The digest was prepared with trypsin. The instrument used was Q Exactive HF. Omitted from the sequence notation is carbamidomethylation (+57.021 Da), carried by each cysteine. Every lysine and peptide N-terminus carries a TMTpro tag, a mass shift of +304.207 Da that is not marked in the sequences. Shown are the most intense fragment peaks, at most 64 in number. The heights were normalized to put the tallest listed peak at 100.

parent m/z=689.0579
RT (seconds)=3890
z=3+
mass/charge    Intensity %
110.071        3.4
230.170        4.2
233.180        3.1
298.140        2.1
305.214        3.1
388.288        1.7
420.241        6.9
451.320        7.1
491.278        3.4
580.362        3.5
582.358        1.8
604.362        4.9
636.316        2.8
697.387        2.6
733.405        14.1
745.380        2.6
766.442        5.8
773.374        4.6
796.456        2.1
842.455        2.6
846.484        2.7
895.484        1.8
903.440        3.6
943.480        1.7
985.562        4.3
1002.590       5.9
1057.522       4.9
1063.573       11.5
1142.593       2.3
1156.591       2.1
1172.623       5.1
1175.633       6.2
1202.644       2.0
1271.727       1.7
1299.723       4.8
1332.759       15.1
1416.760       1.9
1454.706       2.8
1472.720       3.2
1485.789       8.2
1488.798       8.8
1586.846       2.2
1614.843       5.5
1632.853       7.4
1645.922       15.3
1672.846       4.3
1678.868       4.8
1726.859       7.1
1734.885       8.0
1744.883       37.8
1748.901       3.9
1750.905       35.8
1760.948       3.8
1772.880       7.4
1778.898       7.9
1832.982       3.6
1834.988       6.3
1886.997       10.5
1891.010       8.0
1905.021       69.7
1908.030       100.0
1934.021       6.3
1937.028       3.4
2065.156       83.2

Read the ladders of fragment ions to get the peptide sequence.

Precursor m/z = 689.0579, charge = 3+, neutral mass = 2064.152 Da.

y series read C-terminus first; origin at water plus a proton (19.018):
y1 451.320: +432.302 = K(+304.21)
y2 580.362: +129.042 = E
y3 766.442: +186.080 = W
y4 895.484: +129.042 = E
y6 1063.573: +168.089 = a gap consistent with A + P
y8 1332.759: +269.186 = a gap consistent with L/I + R
y(n) 1645.922: +313.163 = a gap that this step does not resolve
The gap from the last y ion to the whole peptide (MH+) is 419.24, which corresponds to D with the terminal +304.21

b ions read from the N-terminal end; the starting point is a proton (1.007):
b1 420.241: +419.234 = D with the terminal +304.21
b2 491.278: +71.037 = A
b3 604.362: +113.084 = L/I
b4 733.405: +129.043 = E
b5 846.484: +113.079 = L/I
b6 1002.590: +156.106 = R
b(n) 1299.723: +297.133 = a gap that this step does not resolve
b(n) 1485.789: +186.066 = W
b(n) 1614.843: +129.054 = E
Taking water and the last b ion from MH+ leaves 432.31 = K(+304.21)

Putting the steps together: DALELR<gap 168.089>EWEK. This is not a full sequence. I and L are not distinguished.

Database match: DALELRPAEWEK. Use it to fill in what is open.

- PA: calculated 168.090, observed 168.089
Total: 2064.150 Da calculated, 2064.152 Da from the precursor.

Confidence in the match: 0.99
Annotated peaks:
| m/z | ion |
|---|---|
| 305.214 | intact tag |
| 420.241 | b1 |
| 451.320 | y1 |
| 491.278 | b2 |
| 580.362 | y2 |
| 604.362 | b3 |
| 733.405 | b4 |
| 766.442 | y3 |
| 846.484 | b5 |
| 895.484 | y4 |
| 985.562 | b6-NH3 |
| 1002.590 | b6 |
| 1063.573 | y6 |
| 1202.644 | y7-NH3 |
| 1271.727 | a9 |
| 1299.723 | b9 |
| 1332.759 | y8 |
| 1485.789 | b10 |
| 1586.846 | a11 |
| 1614.843 | b11 |
| 1645.922 | y11 |
| 2065.156 | prec |